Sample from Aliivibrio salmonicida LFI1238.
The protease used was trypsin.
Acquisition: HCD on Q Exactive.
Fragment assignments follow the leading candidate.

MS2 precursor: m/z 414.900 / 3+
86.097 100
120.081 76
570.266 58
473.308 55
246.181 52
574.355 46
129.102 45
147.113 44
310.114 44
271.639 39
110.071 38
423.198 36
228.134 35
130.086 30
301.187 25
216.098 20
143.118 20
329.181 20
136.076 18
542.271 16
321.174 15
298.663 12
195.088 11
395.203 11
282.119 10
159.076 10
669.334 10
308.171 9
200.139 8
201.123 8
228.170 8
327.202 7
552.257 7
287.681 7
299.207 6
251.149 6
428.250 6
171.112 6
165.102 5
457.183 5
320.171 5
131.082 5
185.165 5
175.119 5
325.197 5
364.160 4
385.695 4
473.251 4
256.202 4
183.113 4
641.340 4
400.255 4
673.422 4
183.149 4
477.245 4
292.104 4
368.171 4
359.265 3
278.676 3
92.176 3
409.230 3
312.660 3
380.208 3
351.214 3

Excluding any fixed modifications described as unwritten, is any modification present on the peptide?
Yes, it bears deamidation on N1.

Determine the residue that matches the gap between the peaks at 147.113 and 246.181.
That is a gap of 99.068, so it matches valine (V) (residue mass 99.068).

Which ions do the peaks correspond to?
y1 +K at 147.113, y2 +V at 246.181, y3 +I at 359.265, y5 +GG at 473.308, y6 +T at 574.355, y6++ at 287.681, y7 +V at 673.422, b3 +N[Deamidated]GH at 310.114, b4 +L at 423.198, b5 +F at 570.266, b6 +V at 669.334, b7++ +T at 385.695, y1-H2O at 129.102, y1-NH3 at 130.086, y2-H2O at 228.170, y6-H2O++ at 278.676, b3-H2O at 292.104, b5-H2O at 552.257, a3 at 282.119, a4 at 395.203, a5 at 542.271, a6 at 641.340, internal TG-CO at 131.082, internal GI-CO at 143.118, internal TG at 159.076, internal GI at 171.112, internal VT-H2O at 183.113, internal GH at 195.088, internal VT at 201.123, internal TGG at 216.098, internal GGI at 228.134, internal HL at 251.149, internal GHL at 308.171, internal GGIV at 327.202, internal TGGI at 329.181, immonium L/I at 86.097, immonium H at 110.071, immonium F at 120.081

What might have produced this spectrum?
N[Deamidated]GHLFVTGGIVK
Chance of being right: 98%

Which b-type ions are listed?
b3, b4, b5, b6 and b7.

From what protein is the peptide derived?
Queuine tRNA-ribosyltransferase (tgt, B6EK65), residues 274 to 285.

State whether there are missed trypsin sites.
No site was missed.

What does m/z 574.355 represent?
m/z 574.355 corresponds to y6, i.e. the last 6 residues (TGGIVK), charge 1+.